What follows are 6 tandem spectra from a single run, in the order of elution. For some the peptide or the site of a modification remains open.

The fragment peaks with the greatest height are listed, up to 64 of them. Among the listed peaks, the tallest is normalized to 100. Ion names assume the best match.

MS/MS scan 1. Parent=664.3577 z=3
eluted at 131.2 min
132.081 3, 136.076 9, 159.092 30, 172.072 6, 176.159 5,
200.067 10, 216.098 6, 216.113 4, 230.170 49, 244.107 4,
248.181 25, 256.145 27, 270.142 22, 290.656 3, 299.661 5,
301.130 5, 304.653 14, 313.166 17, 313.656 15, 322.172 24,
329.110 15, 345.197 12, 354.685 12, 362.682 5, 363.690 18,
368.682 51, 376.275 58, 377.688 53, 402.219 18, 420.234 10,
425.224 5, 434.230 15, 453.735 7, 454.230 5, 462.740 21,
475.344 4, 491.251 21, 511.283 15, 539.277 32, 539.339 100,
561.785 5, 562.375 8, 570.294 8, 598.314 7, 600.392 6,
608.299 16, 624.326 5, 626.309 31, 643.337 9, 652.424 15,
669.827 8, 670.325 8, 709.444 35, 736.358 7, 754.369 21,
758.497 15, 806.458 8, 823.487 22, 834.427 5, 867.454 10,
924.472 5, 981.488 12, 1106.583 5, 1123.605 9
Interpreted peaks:
y1 +K[TMT6plex]	376.275
y2 +Y	539.339
y3 +I	652.424
y4 +G	709.444
y5 +N	823.487
y8 +GGW	1123.605
b1 +[TMT6plex]-D	345.197
b2 +G	402.219
b3 +H	539.277
b3^2	270.142
b4 +S	626.309
b4^2	313.656
b5 +Q	754.369
b5^2	377.688
b6 +L	867.454
b6^2	434.230
b7 +G	924.472
b7^2	462.740
b8 +G	981.488
b8^2	491.251
b11^2 +WNG	669.827
y5-NH3	806.458
y8-NH3	1106.583
b4-H2O	608.299
b4-H2O^2	304.653
b5-H2O	736.358
b5-H2O^2	368.682
b6-H2O^2	425.224
b7-H2O^2	453.735
b7-NH3^2	454.230
a3	511.283
a4	598.314
int(NG)	172.072
int(SQ)	216.098
int(GW-CO)	216.113
int(GW)	244.107
int(WN)	301.130
immonium Y	136.076
immonium W	159.092
tag ion	230.170
b11^2 iso1	670.325
Candidate peptides:
- [TMT6plex]-DGHSQLGGWNGIYK[TMT6plex] isolated at M+1 [confident, 99%]
Calculated mass: 1989.0474 Da
Intensity explained: 77%

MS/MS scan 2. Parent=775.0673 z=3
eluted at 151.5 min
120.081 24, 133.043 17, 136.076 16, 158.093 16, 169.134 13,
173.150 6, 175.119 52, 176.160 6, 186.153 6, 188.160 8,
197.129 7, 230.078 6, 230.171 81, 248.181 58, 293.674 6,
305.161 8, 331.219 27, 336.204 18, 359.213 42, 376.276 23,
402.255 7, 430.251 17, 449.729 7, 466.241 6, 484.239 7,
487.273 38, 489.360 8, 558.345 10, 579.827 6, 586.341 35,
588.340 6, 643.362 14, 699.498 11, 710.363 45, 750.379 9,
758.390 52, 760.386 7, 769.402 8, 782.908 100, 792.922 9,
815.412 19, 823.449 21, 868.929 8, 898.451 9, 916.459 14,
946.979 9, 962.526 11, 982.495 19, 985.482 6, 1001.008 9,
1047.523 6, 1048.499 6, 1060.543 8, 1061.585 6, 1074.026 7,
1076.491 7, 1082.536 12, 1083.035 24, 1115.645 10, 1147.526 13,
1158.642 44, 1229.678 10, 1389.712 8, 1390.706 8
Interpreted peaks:
y1 +R	175.119
y4 +SGF	466.241
y6 +PF	710.363
y7 +L	823.449
y10^2 +PVR	588.340
y14^2	782.908
y16^2 +GN[Deamidated]	868.929
y18^2 +GV	946.979
y19^2 +A	982.495
b1 +[TMT6plex]-E	359.213
b2 +A	430.251
b3 +G	487.273
b4 +V	586.341
b5 +G	643.362
b6 +N[Deamidated]	758.390
b7 +G	815.412
b8 +T	916.459
b9 +C[Carbamidomethyl]	1076.491
b10 +A	1147.526
b13^2 +PVR	750.379
b18^2	1001.008
y1-NH3	158.093
y2-NH3	305.161
y8-NH3	962.526
y9-NH3	1061.585
y10-NH3	1158.642
y10-NH3^2	579.827
y11-NH3	1229.678
y12-NH3	1389.712
b8-H2O	898.451
a1	331.219
a2	402.255
a4	558.345
a9	1048.499
int(PV-CO)	169.134
int(PV)	197.129
int(GN[Deamidated]G)	230.078
immonium F	120.081
immonium C(cam)	133.043
tag ion	230.171
y12-NH3 iso1	1390.706
Candidate peptides:
- [TMT6plex]-EAGVGN[Deamidated]GTC[Carbamidomethyl]APVRLPFSGFR isolated at M+1 [fairly confident, 90%]
Calculated mass: 2321.1789 Da
Intensity explained: 76%

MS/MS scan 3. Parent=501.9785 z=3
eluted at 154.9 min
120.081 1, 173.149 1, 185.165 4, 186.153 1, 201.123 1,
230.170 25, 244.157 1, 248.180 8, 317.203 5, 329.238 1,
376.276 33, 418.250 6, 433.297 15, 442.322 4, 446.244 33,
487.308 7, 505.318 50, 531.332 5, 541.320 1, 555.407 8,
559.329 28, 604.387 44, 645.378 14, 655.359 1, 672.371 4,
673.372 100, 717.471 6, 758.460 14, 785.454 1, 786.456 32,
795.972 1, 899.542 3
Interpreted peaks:
y1 +K[TMT6plex]	376.276
y2 +E	505.318
y3 +V	604.387
y4 +L	717.471
b1 +[TMT6plex]-S	317.203
b2 +E	446.244
b3 +L	559.329
b4 +N	673.372
b5 +L	786.456
b6 +L	899.542
y2-H2O	487.308
y2-H2O^2	244.157
b3-H2O	541.320
b4-H2O	655.359
a2	418.250
a3	531.332
a4	645.378
a5	758.460
tag ion	230.170
Candidate peptides:
- [TMT6plex]-SELNLLVEK[TMT6plex] isolated at M+1 [confident, 99%]
Calculated mass: 1501.9121 Da
Intensity explained: 89%

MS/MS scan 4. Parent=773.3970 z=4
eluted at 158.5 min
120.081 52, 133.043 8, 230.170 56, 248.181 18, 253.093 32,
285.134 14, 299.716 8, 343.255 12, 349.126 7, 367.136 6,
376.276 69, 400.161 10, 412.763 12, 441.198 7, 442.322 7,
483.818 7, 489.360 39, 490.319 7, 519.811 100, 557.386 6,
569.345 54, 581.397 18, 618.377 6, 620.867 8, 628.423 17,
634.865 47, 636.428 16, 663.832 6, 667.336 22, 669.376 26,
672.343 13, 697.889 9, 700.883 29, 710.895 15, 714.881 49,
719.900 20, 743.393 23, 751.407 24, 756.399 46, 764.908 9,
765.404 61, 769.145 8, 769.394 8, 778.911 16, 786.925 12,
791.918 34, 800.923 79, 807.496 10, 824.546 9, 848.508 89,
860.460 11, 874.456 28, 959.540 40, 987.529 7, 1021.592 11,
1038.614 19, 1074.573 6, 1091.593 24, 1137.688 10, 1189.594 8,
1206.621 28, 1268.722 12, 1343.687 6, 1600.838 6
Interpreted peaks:
y1 +K[TMT6plex]	376.276
y2 +L	489.360
y3 +F	636.428
y5 +E[Dehydrated]T	848.508
y7 +NE	1091.593
y8 +D	1206.621
y9 +H	1343.687
y9^2	672.343
b1 +[TMT6plex]-L	343.255
b2 +V	442.322
b3^2 +R	299.716
b5^2 +PE	412.763
b7 +VD	1038.614
b7^2	519.811
b8 +V	1137.688
b8^2	569.345
b9 +M	1268.722
b9^2	634.865
b10^2 +C[Carbamidomethyl]	714.881
b11^2 +T	765.404
b12 +A	1600.838
b12^2	800.923
b13^2 +F	874.456
b15^3 +HD	667.336
y6-H2O	959.540
y7-NH3	1074.573
y8-NH3	1189.594
y9-NH3^2	663.832
b3-NH3	581.397
b5-NH3	807.496
b7-NH3	1021.592
b11-H2O^2	756.399
b12-H2O^2	791.918
precursor-NH3^4	769.145
int(HD)	253.093
int(FH)	285.134
int(HDN)	367.136
int(FHD)	400.161
int(PEVD)	441.198
immonium F	120.081
immonium C(cam)	133.043
tag ion	230.170
precursor-NH3^4 iso1	769.394
Candidate peptides:
- [TMT6plex]-LVRPEVDVMC[Carbamidomethyl]TAFHDNEE[Dehydrated]TFLK[TMT6plex] [leaning, 70%]
- [TMT6plex]-LVRPEVDVMC[Carbamidomethyl]TAFHDNEET[Dehydrated]FLK[TMT6plex] [doubtful, 15%]
- [TMT6plex]-LVRPEVDVMC[Carbamidomethyl]TAFHDNE[Dehydrated]ETFLK[TMT6plex] [doubtful, 5%]
Positional isomers that this scan does not fully resolve.

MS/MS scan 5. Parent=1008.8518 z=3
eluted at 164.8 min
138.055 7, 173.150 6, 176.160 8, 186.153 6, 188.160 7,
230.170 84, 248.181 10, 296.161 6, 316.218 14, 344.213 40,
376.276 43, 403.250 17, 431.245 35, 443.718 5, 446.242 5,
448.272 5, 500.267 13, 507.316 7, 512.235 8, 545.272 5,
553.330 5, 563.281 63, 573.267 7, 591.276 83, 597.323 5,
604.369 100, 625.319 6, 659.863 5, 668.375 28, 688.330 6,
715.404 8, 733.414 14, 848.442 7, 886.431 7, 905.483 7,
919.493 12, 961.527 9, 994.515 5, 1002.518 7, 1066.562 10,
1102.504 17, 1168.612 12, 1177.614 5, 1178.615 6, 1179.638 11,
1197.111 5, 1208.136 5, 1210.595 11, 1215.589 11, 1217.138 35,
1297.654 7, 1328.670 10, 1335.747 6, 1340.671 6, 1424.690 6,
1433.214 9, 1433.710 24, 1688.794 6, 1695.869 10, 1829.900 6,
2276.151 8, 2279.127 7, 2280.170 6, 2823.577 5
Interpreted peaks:
y1 +K[TMT6plex]	376.276
y2 +M	507.316
y3 +P	604.369
y4 +E	733.414
y5 +W	919.493
y6 +F	1066.562
y7 +L	1179.638
y8 +R	1335.747
y8^2	668.375
y12	1695.869
y12^2	848.442
y14^2 +LL	961.527
y18^2	1168.612
y19^2 +P	1217.138
y21^2 +SC[Carbamidomethyl]	1340.671
b1 +[TMT6plex]-N	344.213
b2 +S	431.245
b3 +C[Carbamidomethyl]	591.276
b4 +P	688.330
b6 +PT	886.431
b8 +SE	1102.504
b9 +L	1215.589
b10 +L	1328.670
b14	1688.794
b19^2	1210.595
y4-H2O	715.404
y8-NH3^2	659.863
y19-H2O^2	1208.136
b3-H2O	573.267
a1	316.218
a2	403.250
a3	563.281
precursor-H2O^3	1002.518
int(PPT)	296.161
int(PPTSE)	512.235
int(PPTSEL)	625.319
tag ion	230.170
Candidate peptides:
- [TMT6plex]-NSC[Carbamidomethyl]PPTSELLGTSDRLFWEPMK[TMT6plex] isolated at M+1 [confident, 99%]
Calculated mass: 3022.5298 Da
Intensity explained: 80%

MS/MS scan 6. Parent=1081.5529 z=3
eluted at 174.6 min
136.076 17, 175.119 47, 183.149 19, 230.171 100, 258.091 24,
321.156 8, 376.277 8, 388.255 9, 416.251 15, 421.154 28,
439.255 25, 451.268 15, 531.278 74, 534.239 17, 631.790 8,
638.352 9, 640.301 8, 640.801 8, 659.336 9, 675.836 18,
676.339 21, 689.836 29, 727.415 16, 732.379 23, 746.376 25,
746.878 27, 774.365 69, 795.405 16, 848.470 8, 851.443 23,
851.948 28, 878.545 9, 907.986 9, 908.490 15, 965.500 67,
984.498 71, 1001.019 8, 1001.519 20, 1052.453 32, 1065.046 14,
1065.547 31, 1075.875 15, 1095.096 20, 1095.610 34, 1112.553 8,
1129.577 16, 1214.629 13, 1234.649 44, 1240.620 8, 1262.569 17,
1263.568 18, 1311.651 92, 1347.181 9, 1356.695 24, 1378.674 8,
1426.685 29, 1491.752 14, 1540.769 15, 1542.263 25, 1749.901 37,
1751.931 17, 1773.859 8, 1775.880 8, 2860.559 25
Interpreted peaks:
y1 +R	175.119
y3 +LY	451.268
y5 +YL	727.415
y7 +PC[Carbamidomethyl]	984.498
y8 +Q	1112.553
y9 +Q	1240.620
y10 +A	1311.651
y11 +D	1426.685
y14 +PLL	1749.901
y18^2	1095.096
b1 +[TMT6plex]-W	416.251
b2 +D	531.278
b3 +Q	659.336
b4 +D	774.365
b6 +YD	1052.453
b8^2 +RA	640.301
b9 +V	1378.674
b9^2	689.836
b10 +L	1491.752
b10^2	746.376
b12^2 +PL	851.443
b13^2 +L	907.986
b14^2 +D	965.500
b15^2 +A	1001.019
b16^2 +Q	1065.046
y2-NH3	321.156
y22-NH3^2	1347.181
b8-NH3	1262.569
b8-NH3^2	631.790
a1	388.255
int(PC[Carbamidomethyl])	258.091
int(PC[Carbamidomethyl]Y)	421.154
int(PLLD)	439.255
int(PC[Carbamidomethyl]YL)	534.239
int(PLLDAQ)	638.352
immonium Y	136.076
tag ion	230.171
b8^2 iso1	640.801
b10^2 iso1	746.878
b12^2 iso1	851.948
b13^2 iso1	908.490
b15^2 iso1	1001.519
b16^2 iso1	1065.547
b8-NH3 iso1	1263.568
Candidate peptides:
- [TMT6plex]-WDQDYDRAVLPLLDAQQPC[Carbamidomethyl]YLLYR isolated at M+2 [confident, 99%]
Calculated mass: 3239.6277 Da
Intensity explained: 76%

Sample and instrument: Organism: Homo sapiens. The protease used was trypsin. Precursors were fragmented using HCD; instrument: Q Exactive.